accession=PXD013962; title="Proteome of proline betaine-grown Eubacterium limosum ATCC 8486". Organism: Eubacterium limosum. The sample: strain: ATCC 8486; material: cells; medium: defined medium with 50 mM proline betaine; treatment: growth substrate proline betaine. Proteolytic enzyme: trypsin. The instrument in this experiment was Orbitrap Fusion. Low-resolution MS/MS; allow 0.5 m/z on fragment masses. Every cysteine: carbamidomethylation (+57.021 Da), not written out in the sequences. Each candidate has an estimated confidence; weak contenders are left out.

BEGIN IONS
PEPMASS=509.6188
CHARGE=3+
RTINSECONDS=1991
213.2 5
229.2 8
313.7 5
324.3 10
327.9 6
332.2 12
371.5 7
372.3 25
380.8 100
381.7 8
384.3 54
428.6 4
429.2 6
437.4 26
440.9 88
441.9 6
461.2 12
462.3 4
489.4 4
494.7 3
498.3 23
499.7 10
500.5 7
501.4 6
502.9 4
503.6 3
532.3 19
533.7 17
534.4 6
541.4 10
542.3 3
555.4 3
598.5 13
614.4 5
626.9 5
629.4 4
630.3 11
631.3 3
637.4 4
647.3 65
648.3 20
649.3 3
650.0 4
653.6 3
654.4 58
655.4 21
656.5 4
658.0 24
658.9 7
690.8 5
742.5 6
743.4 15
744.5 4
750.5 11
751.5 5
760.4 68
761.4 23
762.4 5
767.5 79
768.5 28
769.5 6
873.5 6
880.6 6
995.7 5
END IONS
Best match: VLVNDLILDAEGQK 99%
Modified residues: none
Chemical formula: C67H115N17O23
Calculated mass: 1525.8352 Da
Intensity explained: 81%
Protein match: Isoleucine--tRNA ligase (ileS, A0AAC9W1N0)
Protein positions: 583-596
Neutral mass: 1525.835 Da
Peak annotations:
ion	m/z
y3	332.2
y4	461.2
y5	532.3
y6	647.3
y6^2	324.3
y7	760.4
y7^2	380.8
y8	873.5
y8^2	437.4
y12^2	658.0
b2	213.2
b5	541.4
b6	654.4
b7	767.5
b7^2	384.3
b8	880.6
b8^2	440.9
b9	995.7
b9^2	498.3
b10^2	533.7
b11^2	598.5
b12^2	626.9
y6-H2O	629.4
y6-NH3	630.3
b6-NH3	637.4
b7-NH3	750.5
y4 13C	462.3
y6-NH3 13C	631.3
y6 13C	648.3
b6 13C	655.4
b7-NH3 13C	751.5
y7 13C	761.4
b7 13C	768.5